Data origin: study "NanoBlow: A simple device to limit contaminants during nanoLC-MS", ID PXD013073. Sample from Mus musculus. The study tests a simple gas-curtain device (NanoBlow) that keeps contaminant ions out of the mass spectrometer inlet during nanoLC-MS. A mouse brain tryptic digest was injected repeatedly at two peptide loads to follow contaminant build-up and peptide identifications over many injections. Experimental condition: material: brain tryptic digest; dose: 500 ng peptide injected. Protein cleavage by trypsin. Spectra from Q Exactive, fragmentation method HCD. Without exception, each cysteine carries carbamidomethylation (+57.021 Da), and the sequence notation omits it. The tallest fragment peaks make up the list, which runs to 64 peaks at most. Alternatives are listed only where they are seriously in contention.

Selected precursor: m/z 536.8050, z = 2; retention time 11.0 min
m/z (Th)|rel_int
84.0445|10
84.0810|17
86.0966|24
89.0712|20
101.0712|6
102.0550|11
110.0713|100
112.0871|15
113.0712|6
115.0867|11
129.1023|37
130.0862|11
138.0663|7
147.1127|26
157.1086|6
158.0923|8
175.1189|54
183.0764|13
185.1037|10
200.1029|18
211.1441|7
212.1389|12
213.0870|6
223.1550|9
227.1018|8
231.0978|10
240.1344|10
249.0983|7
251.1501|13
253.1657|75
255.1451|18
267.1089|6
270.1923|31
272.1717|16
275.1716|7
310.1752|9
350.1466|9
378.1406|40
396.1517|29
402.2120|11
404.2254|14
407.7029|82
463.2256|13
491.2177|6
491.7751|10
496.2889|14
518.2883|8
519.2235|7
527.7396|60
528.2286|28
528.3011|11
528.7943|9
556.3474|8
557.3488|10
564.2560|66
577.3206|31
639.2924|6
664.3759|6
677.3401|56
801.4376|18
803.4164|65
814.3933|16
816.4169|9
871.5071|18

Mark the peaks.
175.1189 [y1], 272.1717 [y2], 577.3206 [y5], 803.4164 [y7], 402.2120 [y7++], 270.1923 [b2], 496.2889 [b4], 664.3759 [b6], 801.4376 [b7], 157.1086 [y1-H2O], 158.0923 [y1-NH3], 255.1451 [y2-NH3], 253.1657 [b2-NH3], 240.1344 [b4-NH3++], 84.0445 [Imm-E-H2O], 86.0966 [Imm-L/I], 102.0550 [Imm-E], 110.0713 [Imm-H], 112.0871 [Imm-R-NH3]

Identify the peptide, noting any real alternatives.
IRPEPAHPR
Confidence: 0.98

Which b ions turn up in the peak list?
b2, b4, b6 and b7.

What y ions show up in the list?
y1, y2, y5 and y7.